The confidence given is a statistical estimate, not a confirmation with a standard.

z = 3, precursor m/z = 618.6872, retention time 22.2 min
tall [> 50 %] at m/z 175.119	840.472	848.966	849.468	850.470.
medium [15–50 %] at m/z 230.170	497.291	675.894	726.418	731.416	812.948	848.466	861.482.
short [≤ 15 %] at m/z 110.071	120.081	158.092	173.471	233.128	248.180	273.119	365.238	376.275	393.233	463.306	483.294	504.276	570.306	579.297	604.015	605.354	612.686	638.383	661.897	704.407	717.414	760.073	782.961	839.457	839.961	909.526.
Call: (+229.16)-YGEGK(+229.16)PFITLDR 99%
Modifications: a TMT 6/10/11-plex tag on the N-terminus and a TMT 6/10/11-plex tag on K5
Elemental formula: C80[13C]8H138N18[15N]2O23
Precursor mass error: -3.0 ppm
Cleavages seen: 7 of 11
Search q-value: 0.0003
Taxon: Chaetomium thermophilum
Neutral mass: 1853.040 Da
What each peak is: 175.119 -> y1, 504.276 -> y4, 861.482 -> y7, 638.383 -> y9^2+, 731.416 -> y11^2+, 393.233 -> b1, 579.297 -> b3, 497.291 -> b5^2+, 675.894 -> b8^2+, 726.418 -> b9^2+, 782.961 -> b10^2+, 840.472 -> b11^2+, 158.092 -> y1-17, 273.119 -> y2-17, 717.414 -> b9-18^2+, 365.238 -> a1, 612.686 -> prec-18^3+, 120.081 -> immonium F, 230.170 -> cleaved tag

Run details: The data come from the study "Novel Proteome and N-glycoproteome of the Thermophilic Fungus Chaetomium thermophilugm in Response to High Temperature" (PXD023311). The sample analysed here came from Thermochaetoides thermophila. Sample details: strain: CGMCC 3.17990; material: mycelium; medium: CCM medium; time: 3 days growth; temperature: 30, 50 and 55 °C mixed in one TMT set; fraction: 12. Digestion: trypsin. The instrument in this experiment was Q Exactive Plus; ions were fragmented by HCD.